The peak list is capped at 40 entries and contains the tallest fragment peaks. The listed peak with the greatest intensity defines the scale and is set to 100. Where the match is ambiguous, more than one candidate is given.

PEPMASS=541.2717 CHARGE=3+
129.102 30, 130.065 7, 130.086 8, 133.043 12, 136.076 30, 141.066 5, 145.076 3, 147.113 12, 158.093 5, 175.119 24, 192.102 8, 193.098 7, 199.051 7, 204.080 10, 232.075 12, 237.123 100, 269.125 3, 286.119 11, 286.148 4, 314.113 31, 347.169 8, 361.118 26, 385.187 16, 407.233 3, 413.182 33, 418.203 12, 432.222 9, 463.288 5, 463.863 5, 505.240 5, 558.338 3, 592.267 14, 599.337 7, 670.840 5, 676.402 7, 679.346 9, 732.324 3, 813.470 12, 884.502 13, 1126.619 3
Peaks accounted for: y1-H2O at 129.102, y1-NH3 at 130.086, C(cam) immonium at 133.043, Y immonium at 136.076, y1 at 147.113, int C[Carbamidomethyl]A-CO at 204.080, int C[Carbamidomethyl]A at 232.075, a2 at 237.123, int C[Carbamidomethyl]AE at 361.118, y7²⁺ at 407.233, y4 at 463.288, y11²⁺ at 599.337, y12-NH3²⁺ at 670.840, y6 at 676.402, y12²⁺ at 679.346, y7 at 813.470, y8 at 884.502, y10 at 1126.619
Candidate: TYC[Carbamidomethyl]AEIAHNVSTKK (99%)
Modified residues: carbamidomethylation on C3
Error: +0.2 ppm
Matched intensity: 57%
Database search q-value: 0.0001
Protein: Large ribosomal subunit protein eL32z (RPL32A, P49211)
Position in protein: 92-105
Neutral mass: 1620.793 Da
Order not fixed by the main ion series: T1-Y2, E5-I6, N9-V10, S11-K13

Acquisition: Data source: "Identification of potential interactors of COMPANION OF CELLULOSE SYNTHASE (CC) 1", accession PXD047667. The sample is from Arabidopsis thaliana. The sample: material: seedlings; time: 10 days growth; medium: liquid half-strength Murashige and Skoog with 1% sucrose; extract: microsomal fraction, anti-GFP immunoprecipitation. The proteins underwent trypsin digestion. The instrument in this experiment was Q Exactive HF; ions were fragmented by HCD.